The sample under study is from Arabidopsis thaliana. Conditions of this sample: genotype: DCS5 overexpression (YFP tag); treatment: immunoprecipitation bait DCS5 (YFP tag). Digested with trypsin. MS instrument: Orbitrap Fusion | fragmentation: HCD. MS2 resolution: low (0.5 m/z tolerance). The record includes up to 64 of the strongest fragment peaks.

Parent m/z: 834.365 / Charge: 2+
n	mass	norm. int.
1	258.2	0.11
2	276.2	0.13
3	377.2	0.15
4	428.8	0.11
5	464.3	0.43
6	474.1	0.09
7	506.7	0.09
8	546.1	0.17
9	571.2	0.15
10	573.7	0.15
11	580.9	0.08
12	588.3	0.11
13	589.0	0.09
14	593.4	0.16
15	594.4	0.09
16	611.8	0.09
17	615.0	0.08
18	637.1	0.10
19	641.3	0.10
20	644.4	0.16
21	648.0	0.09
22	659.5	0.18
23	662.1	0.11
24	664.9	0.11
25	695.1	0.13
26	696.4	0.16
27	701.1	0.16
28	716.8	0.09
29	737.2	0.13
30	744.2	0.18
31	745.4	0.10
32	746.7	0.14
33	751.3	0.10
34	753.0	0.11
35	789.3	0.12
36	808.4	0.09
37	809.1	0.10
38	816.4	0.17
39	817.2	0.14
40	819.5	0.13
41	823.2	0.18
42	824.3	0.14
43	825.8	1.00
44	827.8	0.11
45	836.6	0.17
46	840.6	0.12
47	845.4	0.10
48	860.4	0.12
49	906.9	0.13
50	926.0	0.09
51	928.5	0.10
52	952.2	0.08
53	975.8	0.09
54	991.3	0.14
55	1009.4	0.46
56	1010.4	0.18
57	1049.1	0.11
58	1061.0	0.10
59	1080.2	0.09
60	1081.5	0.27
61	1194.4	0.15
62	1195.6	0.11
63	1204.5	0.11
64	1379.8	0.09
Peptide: KSEENAGETEESTEK [99%]
Modifications: none
Formula: C65H106N18O33
Matched intensity: 42%
Backbone bonds with an ion: 9 of 14
Measured neutral mass: 1666.715 Da
Marked peaks: 276.2 y2, 377.2 y3, 464.3 y4, 593.4 y5, 823.2 y7, 952.2 y8, 1009.4 y9, 1194.4 y11, 474.1 b4, 588.3 b5, 659.5 b6, 845.4 b8, 1204.5 b11, 258.2 y2-H2O, 571.2 b5-NH3, 641.3 b6-H2O, 928.5 b9-H2O, 825.8 p-H2O^2, 1010.4 y9 M+1